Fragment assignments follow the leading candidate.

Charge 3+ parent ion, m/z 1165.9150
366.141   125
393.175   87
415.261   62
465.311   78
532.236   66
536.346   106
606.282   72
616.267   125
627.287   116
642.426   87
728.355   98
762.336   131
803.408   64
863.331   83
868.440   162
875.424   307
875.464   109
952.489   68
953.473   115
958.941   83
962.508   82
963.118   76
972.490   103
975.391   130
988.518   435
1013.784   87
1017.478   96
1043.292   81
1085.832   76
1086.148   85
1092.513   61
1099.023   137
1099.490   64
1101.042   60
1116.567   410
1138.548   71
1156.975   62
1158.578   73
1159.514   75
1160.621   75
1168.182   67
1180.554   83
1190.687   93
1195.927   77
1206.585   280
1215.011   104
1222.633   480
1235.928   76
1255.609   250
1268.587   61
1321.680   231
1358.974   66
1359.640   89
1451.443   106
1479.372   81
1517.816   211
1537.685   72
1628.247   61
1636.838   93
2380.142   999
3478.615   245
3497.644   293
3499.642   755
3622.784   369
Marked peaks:
| m/z | ion |
|---|---|
| 1222.633 | y12+ |
| 1321.680 | y13+ |
| 1517.816 | y15+ |
| 2380.142 | y24+ |
| 762.336 | b7+ |
| 875.424 | b8+ |
| 988.518 | b9+ |
| 1116.567 | b10+ |
| 616.267 | b6-H2O+ |
Best match: DLFSNGQLIQPSGLSM[+15.9949]GGC[+57.0215]PVVGEDSASGVLIFK (confidence 60%)
Neutral mass: 3494.723 Da

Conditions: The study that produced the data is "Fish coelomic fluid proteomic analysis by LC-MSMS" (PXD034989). The digesting enzyme was trypsin. The experiment used timsTOF Pro as its mass spectrometer.